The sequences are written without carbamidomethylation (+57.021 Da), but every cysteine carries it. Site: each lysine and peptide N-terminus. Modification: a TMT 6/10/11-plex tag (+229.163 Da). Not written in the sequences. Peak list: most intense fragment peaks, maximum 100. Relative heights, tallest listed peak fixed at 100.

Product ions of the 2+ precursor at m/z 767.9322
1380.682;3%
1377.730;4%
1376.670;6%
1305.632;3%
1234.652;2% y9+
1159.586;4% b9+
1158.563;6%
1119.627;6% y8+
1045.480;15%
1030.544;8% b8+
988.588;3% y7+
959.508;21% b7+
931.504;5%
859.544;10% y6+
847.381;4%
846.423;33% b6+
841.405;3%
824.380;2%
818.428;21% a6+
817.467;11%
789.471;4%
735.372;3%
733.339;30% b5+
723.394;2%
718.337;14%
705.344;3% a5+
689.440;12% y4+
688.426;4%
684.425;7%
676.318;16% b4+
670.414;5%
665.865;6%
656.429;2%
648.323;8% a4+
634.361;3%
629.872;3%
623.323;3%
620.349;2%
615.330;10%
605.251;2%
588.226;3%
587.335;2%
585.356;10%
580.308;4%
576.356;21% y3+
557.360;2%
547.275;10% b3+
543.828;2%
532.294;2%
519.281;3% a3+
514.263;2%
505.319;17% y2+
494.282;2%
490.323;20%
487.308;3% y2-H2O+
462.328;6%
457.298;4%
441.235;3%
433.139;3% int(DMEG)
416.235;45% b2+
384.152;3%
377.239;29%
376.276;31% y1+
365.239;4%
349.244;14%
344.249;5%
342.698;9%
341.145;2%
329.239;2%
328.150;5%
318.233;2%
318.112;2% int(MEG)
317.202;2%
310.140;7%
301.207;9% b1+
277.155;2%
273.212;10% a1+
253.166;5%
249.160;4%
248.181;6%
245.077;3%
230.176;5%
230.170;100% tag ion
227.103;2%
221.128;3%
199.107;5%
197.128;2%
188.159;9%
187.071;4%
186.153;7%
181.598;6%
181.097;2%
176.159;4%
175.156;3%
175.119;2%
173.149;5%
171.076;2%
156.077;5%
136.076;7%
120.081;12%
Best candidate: ADMEGLIAEK [99%]
Modified residues: only the fixed ones; Formula: C61[13C]8H117N13[15N]2O21S; Matched intensity: 53%; Backbone bonds with an ion: 9 of 9; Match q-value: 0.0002; Source protein: Golgin subfamily A member 4 (Golga4, Q5U4E6); Position in protein: 1352-1361; Species: Rattus norvegicus; Order taken from the database: none

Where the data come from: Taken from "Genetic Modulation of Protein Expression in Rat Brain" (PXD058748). Sampled organism(s): Rattus norvegicus. The sample: material: whole brain. Enzymatic digestion was performed using trypsin. Spectra were acquired by HCD fragmentation; the instrument was Orbitrap Fusion.